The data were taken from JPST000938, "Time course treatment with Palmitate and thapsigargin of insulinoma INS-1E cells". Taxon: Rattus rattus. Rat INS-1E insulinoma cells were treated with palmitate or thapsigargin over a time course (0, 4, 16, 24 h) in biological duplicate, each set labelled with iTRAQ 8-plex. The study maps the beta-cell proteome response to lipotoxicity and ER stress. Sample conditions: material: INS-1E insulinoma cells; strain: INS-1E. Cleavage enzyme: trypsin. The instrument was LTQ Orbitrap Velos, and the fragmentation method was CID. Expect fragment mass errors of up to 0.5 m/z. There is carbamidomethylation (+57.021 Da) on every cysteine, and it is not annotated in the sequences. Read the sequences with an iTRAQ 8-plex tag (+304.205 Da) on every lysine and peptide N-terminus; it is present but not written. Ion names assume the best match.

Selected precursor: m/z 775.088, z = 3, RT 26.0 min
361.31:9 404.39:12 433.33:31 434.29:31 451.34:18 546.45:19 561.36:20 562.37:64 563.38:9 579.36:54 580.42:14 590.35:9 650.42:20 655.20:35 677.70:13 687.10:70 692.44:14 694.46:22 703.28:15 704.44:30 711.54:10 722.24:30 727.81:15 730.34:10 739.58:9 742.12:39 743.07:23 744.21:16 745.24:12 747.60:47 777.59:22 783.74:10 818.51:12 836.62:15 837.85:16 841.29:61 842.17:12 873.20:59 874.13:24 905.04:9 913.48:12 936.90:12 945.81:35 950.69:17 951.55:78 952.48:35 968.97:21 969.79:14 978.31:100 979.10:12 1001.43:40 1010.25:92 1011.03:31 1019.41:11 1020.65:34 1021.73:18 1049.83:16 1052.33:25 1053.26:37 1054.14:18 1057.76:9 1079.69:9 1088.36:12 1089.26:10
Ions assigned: y(1) +K at 451.34, y(2) +Q at 579.36, y(3) +D at 694.46, y(6)++ +KVM(ox) at 687.10, y(11)++ at 945.81, b(1) +E at 434.29, b(3) +SE at 650.42, b(6) +SVD at 951.55, b(7)++ +K at 692.44, b(8)++ +V at 742.12, b(10)++ +M(ox)D at 873.20, y(1)-H2O at 433.33, y(2)-H2O at 561.36, y(2) iso1 at 580.42, b(6) iso1 at 952.48
Top candidate: ESESVDKVM(ox)DQK 99%
Modifications: oxidation on M9
Monoisotopic mass: 2322.2505 Da
Bonds covered: 8 of 11
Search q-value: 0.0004
Observed mass: 2322.242 Da
Order taken from the database: S2-E3, S4-D6